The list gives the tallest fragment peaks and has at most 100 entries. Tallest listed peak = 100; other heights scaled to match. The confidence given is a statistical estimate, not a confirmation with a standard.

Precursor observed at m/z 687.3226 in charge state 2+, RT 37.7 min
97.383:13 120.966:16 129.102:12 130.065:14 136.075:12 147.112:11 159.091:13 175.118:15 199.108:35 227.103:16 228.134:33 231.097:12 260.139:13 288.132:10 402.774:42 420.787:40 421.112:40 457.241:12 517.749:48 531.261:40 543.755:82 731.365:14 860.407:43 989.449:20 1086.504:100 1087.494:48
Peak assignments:
mz,ion
159.091,imm(W)
175.118,y1
199.108,int. TP
227.103,int. PE
260.139,a2
288.132,b2
543.755,y9++
731.365,y6
860.407,y7
989.449,y8
1086.504,y9
Interpretation: WTPEEDQELAR
Chance of being right: 99%
Modifications: none; Formula: C59H88N16O22; Calculated mass: 1372.6259 Da; Matched intensity: 48%; Backbone bonds with an ion: 5 of 10; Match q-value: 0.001; Protein: RNA polymerase I termination factor (NSI1, Q12457); Location: 348-358; Protein's organism: Saccharomyces cerevisiae

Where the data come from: Sample source (organism): Saccharomyces cerevisiae. Experimental condition: strain: BY4741; material: cells; genotype: NAT3-protein A tagged; treatment: bait Nat3p (NatB); extract: IgG affinity purification of translating ribosomes (sel-TRAP). The protease used was trypsin. MS2 spectra: HCD, acquired on Q Exactive.